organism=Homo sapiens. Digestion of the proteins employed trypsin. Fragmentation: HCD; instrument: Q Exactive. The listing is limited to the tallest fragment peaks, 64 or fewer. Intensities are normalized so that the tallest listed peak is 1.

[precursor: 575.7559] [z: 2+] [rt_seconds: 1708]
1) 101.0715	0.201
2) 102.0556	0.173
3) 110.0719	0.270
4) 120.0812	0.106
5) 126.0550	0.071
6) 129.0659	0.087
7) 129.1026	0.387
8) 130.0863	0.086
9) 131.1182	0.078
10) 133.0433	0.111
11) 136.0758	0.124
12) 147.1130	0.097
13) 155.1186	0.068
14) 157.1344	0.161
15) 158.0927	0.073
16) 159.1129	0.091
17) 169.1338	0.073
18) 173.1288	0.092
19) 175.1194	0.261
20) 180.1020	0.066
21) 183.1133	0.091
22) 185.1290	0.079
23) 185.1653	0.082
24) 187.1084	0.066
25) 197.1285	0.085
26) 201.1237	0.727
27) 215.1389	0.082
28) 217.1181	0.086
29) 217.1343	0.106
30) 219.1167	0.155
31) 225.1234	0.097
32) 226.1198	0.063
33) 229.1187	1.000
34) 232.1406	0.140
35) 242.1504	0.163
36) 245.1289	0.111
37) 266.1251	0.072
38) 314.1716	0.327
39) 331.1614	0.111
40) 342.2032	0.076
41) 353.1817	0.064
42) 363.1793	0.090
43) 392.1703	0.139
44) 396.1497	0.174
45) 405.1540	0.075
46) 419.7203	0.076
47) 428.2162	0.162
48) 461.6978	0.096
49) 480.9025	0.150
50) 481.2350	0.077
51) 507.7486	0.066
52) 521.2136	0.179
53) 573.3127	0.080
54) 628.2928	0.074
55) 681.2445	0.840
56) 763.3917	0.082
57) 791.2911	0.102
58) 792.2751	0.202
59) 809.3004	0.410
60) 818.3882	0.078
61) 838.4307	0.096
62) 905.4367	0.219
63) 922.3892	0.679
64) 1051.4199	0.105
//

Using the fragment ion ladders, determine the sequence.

The precursor is at m/z 575.7559, its charge is 2+, and its neutral mass is 1149.497 Da.

With water plus a proton (19.018) as the starting point, the y ladder from the C-terminus reads:
y1 175.1194: +156.1016 = R
y2 232.1406: +57.0212 = G
y3 392.1703: +160.0297 = C(+57.02)
y4 521.2136: +129.0433 = E
y5 681.2445: +160.0309 = C(+57.02)
y6 809.3004: +128.0559 = Q
y7 922.3892: +113.0888 = L/I
y8 1051.4199: +129.0307 = E
Delta mass, final y ion to intact peptide (MH+): 99.08 = V

From a start of one proton (1.007), the b ions read from the N-terminal end:
b2 229.1187: +228.1114 = a gap, perhaps D + L/I, or E + V, or M + P
b3 342.2032: +113.0845 = L/I

The spectrum is assigned to VELQC(cam)EC(cam)GR, calculated mass 1149.491 Da. The steps do not tell L from I, so the letters chosen there are not shown by the ladders.

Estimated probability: 99%
Matched peaks: 101.0715 is Q immonium, 102.0556 is E immonium, 133.0433 is C(cam) immonium, 158.0927 is y1-NH3, 175.1194 is y1, 201.1237 is a2, 229.1187 is b2, 232.1406 is y2, 242.1504 is internal LQ, 342.2032 is b3, 392.1703 is y3, 396.1497 is y6-H2O++, 405.1540 is y6++, 461.6978 is y7++, 521.2136 is y4, 681.2445 is y5, 791.2911 is y6-H2O, 792.2751 is y6-NH3, 809.3004 is y6, 922.3892 is y7, 1051.4199 is y8